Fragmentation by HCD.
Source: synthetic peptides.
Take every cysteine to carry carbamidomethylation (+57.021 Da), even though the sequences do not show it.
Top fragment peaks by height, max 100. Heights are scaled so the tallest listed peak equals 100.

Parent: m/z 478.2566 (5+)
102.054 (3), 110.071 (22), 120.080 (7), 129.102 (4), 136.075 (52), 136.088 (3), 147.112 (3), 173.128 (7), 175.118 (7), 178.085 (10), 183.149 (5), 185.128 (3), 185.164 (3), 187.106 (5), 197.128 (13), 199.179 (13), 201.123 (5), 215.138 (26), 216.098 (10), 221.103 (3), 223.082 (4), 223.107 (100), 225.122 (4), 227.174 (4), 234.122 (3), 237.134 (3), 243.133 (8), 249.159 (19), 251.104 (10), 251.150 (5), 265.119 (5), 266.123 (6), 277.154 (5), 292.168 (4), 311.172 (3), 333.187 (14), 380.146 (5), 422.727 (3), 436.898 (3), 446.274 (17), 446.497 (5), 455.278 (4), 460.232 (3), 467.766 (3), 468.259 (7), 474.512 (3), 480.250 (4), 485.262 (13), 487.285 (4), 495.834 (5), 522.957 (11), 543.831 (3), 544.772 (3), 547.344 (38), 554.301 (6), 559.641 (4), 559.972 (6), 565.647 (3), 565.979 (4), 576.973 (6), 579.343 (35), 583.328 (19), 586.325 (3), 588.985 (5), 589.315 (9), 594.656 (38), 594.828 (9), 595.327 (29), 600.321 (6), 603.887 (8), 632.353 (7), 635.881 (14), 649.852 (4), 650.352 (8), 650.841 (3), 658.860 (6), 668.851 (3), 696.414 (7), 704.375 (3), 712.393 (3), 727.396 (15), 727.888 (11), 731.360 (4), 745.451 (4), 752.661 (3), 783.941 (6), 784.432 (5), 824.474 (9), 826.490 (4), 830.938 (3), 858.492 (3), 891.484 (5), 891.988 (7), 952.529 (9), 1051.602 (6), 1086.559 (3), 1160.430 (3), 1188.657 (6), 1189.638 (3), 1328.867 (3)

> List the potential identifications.
SYELISQLHQHVQQLHLGTR (prob. 99%)

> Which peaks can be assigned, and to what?
102.054  imm E
110.071  imm H
136.075  imm Y
173.128  int IS-CO
175.118  y1+
199.179  int LI-CO
201.123  int IS
215.138  int EL-CO
216.098  int SQ
223.107  a2+
225.122  int EL-H2O
227.174  int LI
237.134  int HV
243.133  int EL
251.104  b2+
251.150  int LH
266.123  int HQ
292.168  y5++
333.187  y3+
380.146  b3+
446.274  y4+
467.766  y8-H2O++
468.259  y8-NH3++
485.262  y12+++
522.957  y13+++
565.647  y14+++
565.979  y14+++ isotope
583.328  y5+
586.325  y10-NH3++
594.656  y15+++
594.828  y10++
632.353  y16+++
649.852  y11-H2O++
650.352  y11-NH3++
658.860  y11++
696.414  y6+
727.396  y12++
783.941  y13++
824.474  y7+
891.484  y15++
891.988  y15++ isotope
952.529  y8+
1051.602  y9+
1188.657  y10+

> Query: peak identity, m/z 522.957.
m/z: 522.957 | Ion: y13+++ | Description: the last 13 residues (LHQHVQQLHLGTR), charge 3+

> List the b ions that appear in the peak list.
b2 and b3.

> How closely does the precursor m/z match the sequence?
The expected m/z is 478.2574, making the error -1.7 ppm.

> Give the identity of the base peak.
Assignment for m/z 223.107: a2+, i.e. the first 2 residues (SY), charge 1+, minus CO.